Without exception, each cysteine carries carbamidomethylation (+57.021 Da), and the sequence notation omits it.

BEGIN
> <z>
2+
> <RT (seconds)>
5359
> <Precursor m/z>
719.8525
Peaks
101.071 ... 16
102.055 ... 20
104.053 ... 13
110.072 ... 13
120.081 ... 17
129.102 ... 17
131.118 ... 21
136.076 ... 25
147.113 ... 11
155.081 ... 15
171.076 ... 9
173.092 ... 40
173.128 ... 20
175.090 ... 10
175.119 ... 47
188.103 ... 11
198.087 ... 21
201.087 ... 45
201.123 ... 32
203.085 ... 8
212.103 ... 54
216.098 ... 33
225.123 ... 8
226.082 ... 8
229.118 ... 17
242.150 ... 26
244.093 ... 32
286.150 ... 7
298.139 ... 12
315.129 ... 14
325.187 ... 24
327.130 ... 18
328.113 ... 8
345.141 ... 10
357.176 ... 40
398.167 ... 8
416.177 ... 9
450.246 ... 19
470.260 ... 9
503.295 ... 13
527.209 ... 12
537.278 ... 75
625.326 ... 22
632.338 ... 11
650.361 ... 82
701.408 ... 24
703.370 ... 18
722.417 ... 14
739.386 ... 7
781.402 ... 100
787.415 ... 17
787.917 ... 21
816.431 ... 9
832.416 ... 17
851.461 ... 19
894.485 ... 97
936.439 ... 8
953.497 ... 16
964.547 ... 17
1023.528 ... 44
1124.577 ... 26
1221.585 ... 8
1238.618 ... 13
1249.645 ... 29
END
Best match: AENTELMLSFQR
ID confidence: high, 99%
PTMs: none | Theoretical neutral mass: 1437.6922 Da | Precursor mass error: -1.2 ppm | Share of listed intensity explained: 60% | Bond coverage: 9 of 11 | Measured neutral mass: 1437.690 Da | Order not shown by the fragments: A1-E2, F10-Q11
Peak identities: 175.119 -> y(1) | 450.246 -> y(3) | 537.278 -> y(4) | 650.361 -> y(5) | 781.402 -> y(6) | 894.485 -> y(7) | 1023.528 -> y(8) | 1124.577 -> y(9) | 1238.618 -> y(10) | 201.087 -> b(2) | 315.129 -> b(3) | 416.177 -> b(4) | 286.150 -> y(2)-NH3 | 1221.585 -> y(10)-NH3 | 398.167 -> b(4)-H2O | 527.209 -> b(5)-H2O | 173.092 -> a(2) | 173.128 -> int LS-CO | 188.103 -> int NT-CO | 198.087 -> int NT-H2O | 201.123 -> int LS | 216.098 -> int NT | 226.082 -> int EN-H2O | 244.093 -> int EN | 327.130 -> int ENT-H2O | 345.141 -> int ENT | 101.071 -> Q immonium | 102.055 -> E immonium | 104.053 -> M immonium | 120.081 -> F immonium

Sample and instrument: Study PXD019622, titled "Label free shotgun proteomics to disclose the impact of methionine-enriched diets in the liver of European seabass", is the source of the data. The biological material was derived from Dicentrarchus labrax. The sample: material: liver; time: 85 days of feeding. The peptides result from digestion with trypsin. These spectra were measured on Q Exactive.